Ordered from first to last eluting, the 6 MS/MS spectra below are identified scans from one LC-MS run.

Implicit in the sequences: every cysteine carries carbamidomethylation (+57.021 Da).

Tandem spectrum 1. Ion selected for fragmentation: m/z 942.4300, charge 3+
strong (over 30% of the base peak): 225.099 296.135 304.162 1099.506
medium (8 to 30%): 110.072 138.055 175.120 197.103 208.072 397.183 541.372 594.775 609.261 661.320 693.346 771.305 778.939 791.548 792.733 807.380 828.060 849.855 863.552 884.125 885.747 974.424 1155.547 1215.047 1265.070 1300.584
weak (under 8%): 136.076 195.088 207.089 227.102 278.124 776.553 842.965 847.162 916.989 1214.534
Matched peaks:
  175.12 y1+
  304.16 y2+
  807.38 y13++
  1099.51 y18++
  1214.53 y20++
  1265.07 y21++
  1300.58 y22++
  225.10 b2+
  296.14 b3+
  397.18 b4+
  207.09 b2-H2O+
  278.12 b3-H2O+
  609.26 b6-H2O+
  197.10 a2+
  227.10 internal EP
  110.07 imm(H)
  136.08 imm(Y)
First choice: SHATTEPEQTEPEQREPTPYPDER picked at isotope +1 0.90
Source protein: Microtubule-associated protein 1A (MAP1A, P78559)
Residues the ladder does not order: S1-H2, T5-E6, P7-E11, P12-D22

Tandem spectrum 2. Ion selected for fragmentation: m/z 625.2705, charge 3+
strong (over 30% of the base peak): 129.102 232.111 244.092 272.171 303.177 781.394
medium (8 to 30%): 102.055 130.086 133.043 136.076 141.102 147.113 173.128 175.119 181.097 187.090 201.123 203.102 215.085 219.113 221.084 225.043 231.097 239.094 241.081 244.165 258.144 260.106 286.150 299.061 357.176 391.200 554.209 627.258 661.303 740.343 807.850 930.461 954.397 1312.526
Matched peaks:
  175.12 y1+
  303.18 y2+
  661.30 y5+
  807.85 y13++
  260.11 b2+
  554.21 b4+
  286.15 y2-NH3+
  133.04 a1+
  232.11 a2+
  102.06 imm(E)
  136.08 imm(Y)
First choice: CVYMTASREDWGDQR 0.90
Error: +0.7 ppm
Source protein: C-type mannose receptor 2 (MRC2, Q9UBG0)
Residues the ladder does not order: C1-V2, Y3-M4, T5-D10, W11-D13

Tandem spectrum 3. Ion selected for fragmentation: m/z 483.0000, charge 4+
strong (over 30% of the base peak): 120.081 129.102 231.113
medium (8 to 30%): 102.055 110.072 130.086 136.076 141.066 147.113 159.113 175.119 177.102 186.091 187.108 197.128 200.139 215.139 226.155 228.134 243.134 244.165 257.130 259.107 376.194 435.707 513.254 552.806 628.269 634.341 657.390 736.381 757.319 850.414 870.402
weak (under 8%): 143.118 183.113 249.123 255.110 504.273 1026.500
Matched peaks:
  175.12 y1+
  376.19 y3+
  513.25 y4+
  257.13 y4++
  757.32 y6+
  870.40 y7+
  435.71 y7++
  1026.50 y9+
  634.34 y11++
  259.11 b2-H2O+
  102.06 a1+
  249.12 a2+
  200.14 internal NI-CO
  215.14 internal IE-CO
  228.13 internal NI
  243.13 internal IE
  110.07 imm(H)
  120.08 imm(F)
First choice: EFGTNIKLGVIEDHSNR 0.99
Error: -2.2 ppm
Residues the ladder does not order: E1-I6, K7-L8, G9-V10, E12-D13, S15-N16

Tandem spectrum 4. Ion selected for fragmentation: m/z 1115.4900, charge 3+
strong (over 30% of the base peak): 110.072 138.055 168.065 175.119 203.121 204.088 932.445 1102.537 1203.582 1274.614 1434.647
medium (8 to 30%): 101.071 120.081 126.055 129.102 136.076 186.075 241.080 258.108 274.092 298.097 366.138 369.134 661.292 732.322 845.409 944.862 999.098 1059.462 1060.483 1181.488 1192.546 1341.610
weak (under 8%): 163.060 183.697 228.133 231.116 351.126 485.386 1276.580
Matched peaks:
  175.12 y1+
  661.29 y5+
  732.32 y6+
  845.41 y7+
  932.45 y8+
  1102.54 y10+
  1203.58 y11+
  1274.61 y12+
  1434.65 y13+
  231.12 b2+
  203.12 a2+
  228.13 internal VQ
  258.11 internal QE
  298.10 internal CH
  369.13 internal HCA
  101.07 imm(Q)
  110.07 imm(H)
First choice: MVQEQCCHSQLEELHCATGISLANEQDR picked at isotope +1 0.85
Source protein: Fibulin-1 (FBLN1, P23142)
Residues the ladder does not order: M1-V2, Q3-H15, G19-I20, N24-D27

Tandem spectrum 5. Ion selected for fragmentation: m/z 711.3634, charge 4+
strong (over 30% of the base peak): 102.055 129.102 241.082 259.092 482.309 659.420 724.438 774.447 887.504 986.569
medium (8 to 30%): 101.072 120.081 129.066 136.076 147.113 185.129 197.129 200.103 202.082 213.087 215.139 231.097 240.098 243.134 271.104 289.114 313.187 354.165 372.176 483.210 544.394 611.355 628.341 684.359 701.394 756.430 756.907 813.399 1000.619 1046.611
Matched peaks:
  147.11 y1+
  544.39 y4+
  659.42 y5+
  774.45 y6+
  1000.62 y8+
  701.39 y12++
  185.13 b2+
  313.19 b3+
  684.36 b6+
  813.40 b7+
  129.10 y1-H2O+
  756.43 y6-H2O+
  756.91 y13-NH3++
  354.17 internal LEE-H2O
  372.18 internal LEE
  101.07 imm(Q)
  102.06 imm(E)
First choice: IAQLEEELEEEQGNTELIN(+0.98)DRLKK 0.90
Error: +0.0 ppm
Source protein: Myosin-9 (MYH9, P35579)
Residues the ladder does not order: I1-A2, L4-E6, L8-Q12, G13-E16, R21-K23

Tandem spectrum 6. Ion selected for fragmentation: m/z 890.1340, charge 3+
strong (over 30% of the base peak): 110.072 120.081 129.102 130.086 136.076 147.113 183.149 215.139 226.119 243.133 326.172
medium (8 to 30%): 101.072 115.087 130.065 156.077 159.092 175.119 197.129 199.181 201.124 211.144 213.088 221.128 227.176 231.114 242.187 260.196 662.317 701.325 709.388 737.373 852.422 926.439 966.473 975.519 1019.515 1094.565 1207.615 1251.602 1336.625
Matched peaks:
  147.11 y1+
  260.20 y2+
  852.42 y7+
  966.47 y8+
  1094.57 y9+
  701.33 b6+
  926.44 b8+
  1251.60 b11+
  129.10 y1-H2O+
  130.09 y1-NH3+
  242.19 y2-H2O+
  231.11 b2-H2O+
  221.13 a2+
  326.17 internal PID
  101.07 imm(Q)
  110.07 imm(H)
  120.08 imm(F)
First choice: FTISDHPQPIDPLLKNCIGDFLK 0.90
Error: +2.7 ppm
Source protein: Cullin-associated NEDD8-dissociated protein 1 (CAND1, Q86VP6)
Residues the ladder does not order: F1-H6, P7-Q8, P9-D11, P12-L14, C17-F21

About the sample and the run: Sample organism: Homo sapiens. Recorded for this sample: material: primary fibroblasts; treatment: interleukin 1-beta; extract: cytoplasmic fraction; method: Q Exactive, data-dependent, label-free. Proteolysis: trypsin. Fragmentation type: HCD.